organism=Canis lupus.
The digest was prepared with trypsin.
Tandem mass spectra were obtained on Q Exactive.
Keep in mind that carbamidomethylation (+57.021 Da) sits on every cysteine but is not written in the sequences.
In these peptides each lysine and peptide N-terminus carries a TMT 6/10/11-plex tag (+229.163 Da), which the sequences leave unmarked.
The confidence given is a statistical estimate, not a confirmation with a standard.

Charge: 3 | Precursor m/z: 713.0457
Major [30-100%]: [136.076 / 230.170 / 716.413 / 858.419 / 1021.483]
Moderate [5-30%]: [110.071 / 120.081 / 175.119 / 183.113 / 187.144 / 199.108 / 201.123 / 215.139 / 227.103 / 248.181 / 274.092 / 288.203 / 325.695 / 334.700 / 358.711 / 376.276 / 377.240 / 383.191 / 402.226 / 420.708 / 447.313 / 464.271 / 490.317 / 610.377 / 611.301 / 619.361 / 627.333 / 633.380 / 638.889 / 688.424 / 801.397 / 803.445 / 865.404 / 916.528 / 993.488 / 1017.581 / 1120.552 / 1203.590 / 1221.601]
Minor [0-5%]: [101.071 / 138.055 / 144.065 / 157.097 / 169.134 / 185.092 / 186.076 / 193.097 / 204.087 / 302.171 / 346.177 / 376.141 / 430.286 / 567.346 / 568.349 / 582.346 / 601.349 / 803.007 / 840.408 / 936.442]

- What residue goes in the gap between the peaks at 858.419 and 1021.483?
  Gap of 163.064 observed, consistent with residue mass 163.063 for tyrosine (Y).

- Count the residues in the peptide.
  The peptide is 15 residues long.

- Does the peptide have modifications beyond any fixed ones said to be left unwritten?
  No, none.

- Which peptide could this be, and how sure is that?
  FSYSSGYVTLSPENK
Est. probability: 99%

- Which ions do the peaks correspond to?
  120.08 imm F, 136.08 imm Y, 157.10 int(SP-CO), 183.11 int(VT-H2O), 185.09 int(SP), 187.14 int(TL-CO), 199.11 int(PE-CO), 201.12 int(VT), 215.14 int(TL), 227.10 int(PE), 230.17 intact tag, 302.17 int(TLS), 358.71 y4++, 376.28 y1, 377.24 b1, 402.23 y5++, 464.27 b2, 490.32 y2, 601.35 y3-H2O, 619.36 y3, 627.33 b3, 716.41 y4, 801.40 b5, 803.45 y5, 840.41 b6-H2O, 858.42 b6, 916.53 y6, 993.49 a7, 1017.58 y7, 1021.48 b7, 1120.55 b8, 1203.59 b9-H2O, 1221.60 b9

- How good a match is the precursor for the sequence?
  The theoretical m/z is 713.0454, which gives an error of +0.4 ppm.